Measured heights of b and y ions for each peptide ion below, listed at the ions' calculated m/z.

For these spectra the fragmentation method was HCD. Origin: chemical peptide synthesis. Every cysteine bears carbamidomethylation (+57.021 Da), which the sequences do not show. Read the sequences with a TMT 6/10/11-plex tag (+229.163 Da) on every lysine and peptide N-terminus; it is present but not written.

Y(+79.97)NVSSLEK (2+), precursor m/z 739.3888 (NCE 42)
{376.276, 999} [y1]
{473.200, 310} [b1]
{505.318, 280} [y2]
{587.243, 470} [b2]
{618.402, 120} [y3]
{686.311, 240} [b3]
{705.434, 190} [y4]
{773.343, 100} [b4]
{792.466, 350} [y5]
{891.535, 100} [y6]
{1005.578, 70} [y7]

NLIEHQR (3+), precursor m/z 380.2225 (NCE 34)
{175.119, 300} [y1]
{220.622, 210} [y3 2+]
{303.178, 240} [y2]
{344.213, 719} [b1]
{440.236, 450} [y3]
{457.297, 999} [b2]
{482.774, 20} [b6 2+]
{569.279, 549} [y4]
{570.381, 170} [b3]
{682.363, 60} [y5]
{699.424, 110} [b4]

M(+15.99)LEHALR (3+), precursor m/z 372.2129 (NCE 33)
{175.119, 360} [y1]
{248.653, 509} [y4 2+]
{288.203, 290} [y2]
{313.174, 20} [y5 2+]
{359.240, 999} [y3]
{369.716, 30} [y6 2+]
{377.206, 280} [b1]
{378.699, 70} [b4 2+]
{414.218, 10} [b5 2+]
{490.290, 170} [b2]
{496.299, 410} [y4]
{619.332, 130} [b3]
{625.342, 70} [y5]
{738.426, 30} [y6]

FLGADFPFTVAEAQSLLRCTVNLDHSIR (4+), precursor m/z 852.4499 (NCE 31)
{175.119, 70} [y1]
{256.651, 20} [y4 2+]
{377.239, 20} [b1]
{490.323, 20} [b2]
{512.294, 190} [y4]
{547.344, 30} [b3]
{618.381, 50} [b4]
{627.321, 30} [y5]
{685.852, 40} [y11 2+]
{733.408, 579} [b5]
{742.394, 50} [y12 2+]
{761.734, 40} [y20 3+]
{798.936, 30} [y13 2+]
{842.452, 160} [y14 2+]
{854.448, 70} [y7]
{880.477, 999} [b6]
{906.481, 200} [y15 2+]
{941.999, 260} [y16 2+]
{1006.521, 380} [y17 2+]
{1042.039, 819} [y18 2+]
{1091.573, 360} [y19 2+]
{1124.598, 90} [b8]
{1142.097, 480} [y20 2+]
{1215.632, 200} [y21 2+]
{1225.646, 60} [b9]
{1264.158, 190} [y22 2+]

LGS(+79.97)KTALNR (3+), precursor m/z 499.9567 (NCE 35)
{175.119, 999} [y1]
{289.162, 120} [y2]
{343.254, 210} [b1]
{400.276, 120} [b2]
{402.246, 160} [y3]
{462.770, 40} [b4 2+]
{466.298, 739} [y6 2+]
{513.293, 70} [b5 2+]
{548.812, 160} [b6 2+]
{574.331, 140} [y5]
{605.354, 160} [b7 2+]
{662.376, 250} [b8 2+]

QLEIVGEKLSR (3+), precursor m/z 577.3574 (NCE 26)
{175.119, 431} [y1]
{262.151, 39} [y2]
{358.229, 215} [b1]
{366.750, 568} [y4 2+]
{375.235, 39} [y3]
{459.782, 59} [y6 2+]
{471.313, 59} [b2]
{509.316, 98} [y7 2+]
{565.858, 901} [y8 2+]
{600.355, 666} [b3]
{630.380, 118} [y9 2+]
{678.419, 450} [b8 2+]
{686.922, 548} [y10 2+]
{713.440, 411} [b4]
{734.961, 372} [b9 2+]
{778.477, 999} [b10 2+]
{812.508, 118} [b5]
{869.529, 59} [b6]
{918.557, 98} [y6]
{998.572, 215} [b7]

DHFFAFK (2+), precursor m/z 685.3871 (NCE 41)
{345.197, 999} [b1]
{376.276, 330} [y1]
{482.256, 609} [b2]
{523.344, 270} [y2]
{594.381, 250} [y3]
{629.324, 360} [b3]
{741.450, 190} [y4]
{776.393, 210} [b4]
{847.430, 90} [b5]
{888.518, 90} [y5]
{994.498, 30} [b6]
{1025.577, 40} [y6]

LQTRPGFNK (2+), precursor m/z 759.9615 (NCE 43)
{343.254, 500} [b1]
{376.276, 270} [y1]
{471.313, 410} [b2]
{490.319, 150} [y2]
{572.361, 200} [b3]
{588.838, 70} [y8 2+]
{637.387, 60} [y3]
{694.409, 100} [y4]
{728.462, 240} [b4]
{791.461, 999} [y5]
{947.562, 70} [y6]
{1143.647, 150} [b8]